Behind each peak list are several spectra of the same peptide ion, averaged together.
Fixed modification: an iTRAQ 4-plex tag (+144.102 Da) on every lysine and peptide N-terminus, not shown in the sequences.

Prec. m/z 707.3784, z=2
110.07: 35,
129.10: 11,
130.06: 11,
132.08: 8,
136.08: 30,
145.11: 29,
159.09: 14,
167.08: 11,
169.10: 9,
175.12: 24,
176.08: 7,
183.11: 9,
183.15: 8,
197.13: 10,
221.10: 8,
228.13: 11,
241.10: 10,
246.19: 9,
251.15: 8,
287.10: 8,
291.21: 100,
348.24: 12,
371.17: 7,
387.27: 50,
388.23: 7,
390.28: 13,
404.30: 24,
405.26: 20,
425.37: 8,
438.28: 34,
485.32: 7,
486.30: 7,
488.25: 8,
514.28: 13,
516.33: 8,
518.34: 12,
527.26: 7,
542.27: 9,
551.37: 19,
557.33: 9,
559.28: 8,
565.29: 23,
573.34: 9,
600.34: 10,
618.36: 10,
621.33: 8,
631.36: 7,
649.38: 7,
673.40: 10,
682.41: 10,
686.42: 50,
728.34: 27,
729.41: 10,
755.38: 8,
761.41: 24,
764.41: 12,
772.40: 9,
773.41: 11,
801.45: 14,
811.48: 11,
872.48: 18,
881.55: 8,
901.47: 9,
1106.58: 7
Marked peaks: y1 +R at 175.12 | y3 +IV at 387.27 | y5 +AD at 573.34 | y6 +L at 686.42 | y7 +D at 801.45 | y8 +A at 872.48 | y10 +SF at 1106.58 | b3 +YSF at 542.27 | b5 +AD at 728.34 | a3 at 514.28 | imm(Y) at 136.08 | whole tag at 145.11
Peptide: YSFADLADIVR
Est. probability: 99%
Modified residues: only the fixed ones
Molecular formula: C62[13C]3H100N15[15N]O19
Calculated mass: 1412.7422 Da
Bonds covered: 7 of 10

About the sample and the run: Sample species: Plasmodium falciparum. The fragments were produced by HCD.